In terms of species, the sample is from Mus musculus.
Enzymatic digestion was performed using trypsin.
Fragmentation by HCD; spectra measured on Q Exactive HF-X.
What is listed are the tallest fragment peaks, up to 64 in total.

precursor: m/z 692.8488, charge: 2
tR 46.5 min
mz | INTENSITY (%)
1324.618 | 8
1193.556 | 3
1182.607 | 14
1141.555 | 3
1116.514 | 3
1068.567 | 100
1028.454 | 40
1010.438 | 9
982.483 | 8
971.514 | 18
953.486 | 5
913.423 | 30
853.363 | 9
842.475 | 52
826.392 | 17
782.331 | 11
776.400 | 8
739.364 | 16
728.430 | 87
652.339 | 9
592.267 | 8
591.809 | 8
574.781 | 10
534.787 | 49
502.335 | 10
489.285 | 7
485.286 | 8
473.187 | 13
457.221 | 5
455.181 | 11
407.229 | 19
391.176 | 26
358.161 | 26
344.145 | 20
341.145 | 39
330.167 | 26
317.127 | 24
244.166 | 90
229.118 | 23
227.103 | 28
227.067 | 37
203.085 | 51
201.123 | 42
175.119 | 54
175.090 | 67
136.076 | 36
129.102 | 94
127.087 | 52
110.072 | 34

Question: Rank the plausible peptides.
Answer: AMNPENPELITR (confidence 99%)

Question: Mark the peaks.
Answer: 175.090 a2 | 175.119 y1 | 203.085 b2 | 317.127 b3 | 341.145 NPE internal | 502.335 y4 | 534.787 y9²⁺ | 591.809 y10²⁺ | 728.430 y6 | 842.475 y7 | 971.514 y8 | 1068.567 y9 | 1182.607 y10 | 1193.556 b11-NH3

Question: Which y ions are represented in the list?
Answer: y1, y4, y6, y7, y8, y9 and y10.

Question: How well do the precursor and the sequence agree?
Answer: Theoretical m/z 692.8481; mass error +1.0 ppm.

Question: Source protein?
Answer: NEDD4-binding protein 2-like 2 (N4bp2, F8VQG7), residues 1118 to 1129.